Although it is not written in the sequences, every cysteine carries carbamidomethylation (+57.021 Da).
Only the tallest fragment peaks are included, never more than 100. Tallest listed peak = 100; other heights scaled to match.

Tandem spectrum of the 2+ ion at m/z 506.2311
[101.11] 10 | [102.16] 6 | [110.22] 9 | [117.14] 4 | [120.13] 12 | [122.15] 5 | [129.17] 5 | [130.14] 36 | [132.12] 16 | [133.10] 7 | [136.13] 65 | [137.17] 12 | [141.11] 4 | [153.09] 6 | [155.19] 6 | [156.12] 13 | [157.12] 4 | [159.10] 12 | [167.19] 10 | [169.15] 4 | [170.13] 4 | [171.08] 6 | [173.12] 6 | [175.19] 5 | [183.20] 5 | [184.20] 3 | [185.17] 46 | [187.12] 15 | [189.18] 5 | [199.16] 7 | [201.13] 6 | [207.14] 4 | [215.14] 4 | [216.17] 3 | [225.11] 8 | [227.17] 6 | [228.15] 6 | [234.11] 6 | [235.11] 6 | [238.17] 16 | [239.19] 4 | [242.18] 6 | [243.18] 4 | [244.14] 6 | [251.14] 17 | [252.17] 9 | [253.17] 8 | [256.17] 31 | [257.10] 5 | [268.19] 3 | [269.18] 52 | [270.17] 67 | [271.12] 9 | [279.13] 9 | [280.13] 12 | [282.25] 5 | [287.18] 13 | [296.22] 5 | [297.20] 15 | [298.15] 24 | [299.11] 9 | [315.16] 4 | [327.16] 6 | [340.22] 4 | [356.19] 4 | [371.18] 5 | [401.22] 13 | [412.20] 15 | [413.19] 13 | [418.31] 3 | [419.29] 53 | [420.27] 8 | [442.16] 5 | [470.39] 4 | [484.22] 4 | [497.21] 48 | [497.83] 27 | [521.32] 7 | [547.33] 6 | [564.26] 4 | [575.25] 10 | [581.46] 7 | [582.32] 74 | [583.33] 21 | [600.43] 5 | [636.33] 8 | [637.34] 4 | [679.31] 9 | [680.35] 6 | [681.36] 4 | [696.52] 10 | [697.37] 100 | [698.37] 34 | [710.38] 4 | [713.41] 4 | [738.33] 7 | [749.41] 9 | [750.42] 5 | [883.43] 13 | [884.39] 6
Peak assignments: 185.17 [y1 +R[Label:13C(6)15N(4)]], 256.17 [y2 +A], 419.29 [y3 +Y], 582.32 [y4 +Y], 697.37 [y5 +D], 883.43 [y6 +W], 315.16 [b2 +QW], 167.19 [y1-H2O], 238.17 [y2-H2O], 401.22 [y3-H2O], 679.31 [y5-H2O], 297.20 [b2-H2O], 298.15 [b2-NH3], 412.20 [b3-H2O], 575.25 [b4-H2O], 738.33 [b5-H2O], 101.11 [a1], 287.18 [a2], 497.21 [prec-H2O(2+)], 136.13 [Y immonium], 159.10 [W immonium], 420.27 [y3 isotope], 583.33 [y4 isotope], 698.37 [y5 isotope], 884.39 [y6 isotope]
Proposed peptide: QWDYYAR[Label:13C(6)15N(4)]
Estimated confidence: 0.99
Elemental formula: C41[13C]6H60N8[15N]4O13
Precursor error: -0.9 ppm
Intensity explained: 51%
Stretches of unproven order: none

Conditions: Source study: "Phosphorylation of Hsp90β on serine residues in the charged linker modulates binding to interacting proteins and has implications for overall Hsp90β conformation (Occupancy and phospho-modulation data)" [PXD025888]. Sampled organism(s): Homo sapiens. Spectra from Orbitrap Fusion. Low-resolution MS/MS; allow 0.5 m/z on fragment masses.